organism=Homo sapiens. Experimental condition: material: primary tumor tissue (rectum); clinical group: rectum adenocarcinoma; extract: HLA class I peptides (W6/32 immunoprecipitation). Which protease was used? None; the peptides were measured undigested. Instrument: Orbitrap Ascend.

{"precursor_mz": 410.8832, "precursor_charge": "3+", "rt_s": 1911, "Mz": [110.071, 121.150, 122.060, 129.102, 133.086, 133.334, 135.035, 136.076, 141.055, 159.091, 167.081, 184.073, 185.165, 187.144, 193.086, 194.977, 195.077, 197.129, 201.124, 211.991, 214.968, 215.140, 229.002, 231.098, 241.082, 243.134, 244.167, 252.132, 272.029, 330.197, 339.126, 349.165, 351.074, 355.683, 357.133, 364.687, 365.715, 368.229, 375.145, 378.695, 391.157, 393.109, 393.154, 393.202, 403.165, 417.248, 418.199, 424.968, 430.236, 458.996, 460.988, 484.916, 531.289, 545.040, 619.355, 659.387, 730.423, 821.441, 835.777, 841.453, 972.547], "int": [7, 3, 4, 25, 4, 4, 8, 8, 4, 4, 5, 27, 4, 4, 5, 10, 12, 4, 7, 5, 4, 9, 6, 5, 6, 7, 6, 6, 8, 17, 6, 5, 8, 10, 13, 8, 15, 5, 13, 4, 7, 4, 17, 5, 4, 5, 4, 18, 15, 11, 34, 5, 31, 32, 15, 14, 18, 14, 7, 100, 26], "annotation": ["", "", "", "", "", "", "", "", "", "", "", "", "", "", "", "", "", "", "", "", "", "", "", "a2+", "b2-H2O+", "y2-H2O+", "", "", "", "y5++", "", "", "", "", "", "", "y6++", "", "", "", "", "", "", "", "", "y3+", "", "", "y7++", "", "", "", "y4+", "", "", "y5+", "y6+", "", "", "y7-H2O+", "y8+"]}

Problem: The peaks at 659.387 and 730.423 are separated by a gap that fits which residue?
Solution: Observed 71.036, residue mass 71.037, matched to alanine (A).

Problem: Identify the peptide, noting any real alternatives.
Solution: {"EEIEAKNREL": "near certain"}

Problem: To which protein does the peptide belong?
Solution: Regulator of nonsense transcripts 3B (UPF3B, Q9BZI7), residues 183 to 192.

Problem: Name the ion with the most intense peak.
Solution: m/z 841.453 is assigned as y7-H2O+, that is, the last 7 residues (EAKNREL), charge 1+ after loss of water.